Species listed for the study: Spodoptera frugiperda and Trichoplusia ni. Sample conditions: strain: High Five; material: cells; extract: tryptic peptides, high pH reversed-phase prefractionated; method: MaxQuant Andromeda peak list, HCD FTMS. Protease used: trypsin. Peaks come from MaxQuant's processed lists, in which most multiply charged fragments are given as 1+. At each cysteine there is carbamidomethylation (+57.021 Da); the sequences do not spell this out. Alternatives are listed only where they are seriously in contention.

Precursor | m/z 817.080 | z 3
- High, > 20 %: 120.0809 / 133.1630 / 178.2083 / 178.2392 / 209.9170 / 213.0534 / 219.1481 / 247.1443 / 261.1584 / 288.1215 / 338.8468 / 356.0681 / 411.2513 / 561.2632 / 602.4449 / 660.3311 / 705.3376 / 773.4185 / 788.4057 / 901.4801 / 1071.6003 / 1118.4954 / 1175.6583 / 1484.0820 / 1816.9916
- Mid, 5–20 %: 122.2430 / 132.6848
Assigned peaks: 261.16 -> y2, 561.26 -> y5, 660.33 -> y6, 773.42 -> y7, 901.48 -> y8, 1071.60 -> y10, 247.14 -> b2, 1118.50 -> b11, 219.15 -> a2, 120.08 -> F immonium
Top hit: VFISSADDGPELFAVQLVNDANK
Reliability: 90%
Mods: none | Chemical formula: C109H169N27O37 | Calculated mass: 2448.2173 Da | Cleavages seen: 8 of 22 | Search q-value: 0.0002 | Protein: Maternal protein tudor-like isoform X1 (LOC113498000, A0A7E5VZE7) | Protein positions: 339-361 | Neutral mass: 2448.218 Da | Order not fixed by the main ion series: V1-F2, I3-E11, L12-F13, A14-V15, N19-A21, N22-K23